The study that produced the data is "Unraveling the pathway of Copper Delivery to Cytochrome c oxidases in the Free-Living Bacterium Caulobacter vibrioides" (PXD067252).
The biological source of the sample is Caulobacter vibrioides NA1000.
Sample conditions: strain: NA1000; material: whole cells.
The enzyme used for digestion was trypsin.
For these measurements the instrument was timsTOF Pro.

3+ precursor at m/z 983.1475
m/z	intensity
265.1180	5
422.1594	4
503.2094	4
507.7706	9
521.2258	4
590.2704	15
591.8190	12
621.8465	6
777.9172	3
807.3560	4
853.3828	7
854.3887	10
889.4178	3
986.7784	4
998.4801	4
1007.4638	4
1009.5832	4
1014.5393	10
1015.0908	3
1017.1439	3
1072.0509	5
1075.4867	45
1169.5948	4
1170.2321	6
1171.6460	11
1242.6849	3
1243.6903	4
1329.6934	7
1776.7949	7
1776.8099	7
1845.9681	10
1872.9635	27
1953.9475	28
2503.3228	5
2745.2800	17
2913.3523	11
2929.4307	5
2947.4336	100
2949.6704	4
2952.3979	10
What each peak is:
y5 590.2704
y10 1075.4867
y16++ 853.3828
y17 +A 1776.7949
b11 1171.6460
b12 +A 1242.6849
b12++ 621.8465
b15++ +PQS 777.9172
b18 +NGF 1872.9635
p 2947.4336
b12 iso1 1243.6903
Call: AIRAPSIGELYAPQSNGFPTATDPC[Carbamidomethyl]SAR (low, 60%); another sequence or form (low, 40%)
Probable co-eluting peptide: EYEVADIDSETGDPIKRPATSADHFPAPFPNEIAAR, charge 4, m/z 982.48; its peaks: b4 521.2258, y9 1014.5393, y12 1329.6934, y23 2503.3228, b25 2745.2800, b27 2913.3523